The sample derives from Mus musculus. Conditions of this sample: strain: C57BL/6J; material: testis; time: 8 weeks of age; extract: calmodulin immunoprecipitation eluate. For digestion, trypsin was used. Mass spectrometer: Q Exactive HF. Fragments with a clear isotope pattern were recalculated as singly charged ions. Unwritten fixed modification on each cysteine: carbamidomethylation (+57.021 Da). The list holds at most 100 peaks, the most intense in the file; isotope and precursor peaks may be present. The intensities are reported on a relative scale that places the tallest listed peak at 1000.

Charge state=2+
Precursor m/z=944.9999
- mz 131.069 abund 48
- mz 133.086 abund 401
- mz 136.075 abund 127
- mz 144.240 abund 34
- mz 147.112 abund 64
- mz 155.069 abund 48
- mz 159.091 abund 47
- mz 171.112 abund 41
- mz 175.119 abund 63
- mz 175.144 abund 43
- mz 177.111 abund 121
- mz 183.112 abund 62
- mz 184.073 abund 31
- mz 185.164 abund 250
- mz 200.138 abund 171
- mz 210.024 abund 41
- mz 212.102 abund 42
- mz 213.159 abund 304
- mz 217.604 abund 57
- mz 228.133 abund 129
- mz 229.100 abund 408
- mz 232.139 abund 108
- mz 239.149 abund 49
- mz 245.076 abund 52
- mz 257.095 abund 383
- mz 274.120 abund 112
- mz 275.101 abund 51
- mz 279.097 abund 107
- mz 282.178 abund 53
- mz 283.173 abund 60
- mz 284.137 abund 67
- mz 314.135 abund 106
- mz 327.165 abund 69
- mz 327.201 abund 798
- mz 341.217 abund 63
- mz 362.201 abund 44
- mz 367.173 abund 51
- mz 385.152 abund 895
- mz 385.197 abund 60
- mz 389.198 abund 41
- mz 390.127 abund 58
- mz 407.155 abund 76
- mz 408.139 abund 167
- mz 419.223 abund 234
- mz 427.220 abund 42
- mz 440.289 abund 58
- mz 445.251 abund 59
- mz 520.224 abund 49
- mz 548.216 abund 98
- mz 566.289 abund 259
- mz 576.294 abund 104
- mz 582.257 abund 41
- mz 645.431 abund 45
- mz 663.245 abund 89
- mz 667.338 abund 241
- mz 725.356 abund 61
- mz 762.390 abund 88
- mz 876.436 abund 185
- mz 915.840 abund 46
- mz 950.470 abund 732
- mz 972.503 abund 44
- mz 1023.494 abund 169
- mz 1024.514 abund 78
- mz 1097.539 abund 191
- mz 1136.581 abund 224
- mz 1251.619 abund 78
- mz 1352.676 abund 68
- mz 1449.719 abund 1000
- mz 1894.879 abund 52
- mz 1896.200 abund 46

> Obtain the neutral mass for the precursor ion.
The expression (m/z − 1.00728) × 2 evaluates to 1887.985 Da.

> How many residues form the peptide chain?
17 residues long.

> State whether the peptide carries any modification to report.
No, there is none to report.

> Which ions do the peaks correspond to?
{"175.119": "y1", "185.164": "a2", "213.159": "b2", "232.139": "y2", "314.135": "internal PTD", "327.201": "b3", "341.217": "internal LNL", "427.220": "internal LPTD", "440.289": "b4", "445.251": "y4", "576.294": "y5", "725.356": "y13^2+", "762.390": "y7", "876.436": "y8", "1023.494": "y9", "1136.581": "y10", "1251.619": "y11", "1352.676": "y12", "1449.719": "y13"}

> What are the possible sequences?
  VLNLPTDLFNSVMNVGR 99%

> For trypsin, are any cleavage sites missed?
Missed sites: 0.

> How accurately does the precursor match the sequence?
The computed m/z is 945.0011; the error is therefore -1.3 ppm.

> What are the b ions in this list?
b2, b3 and b4.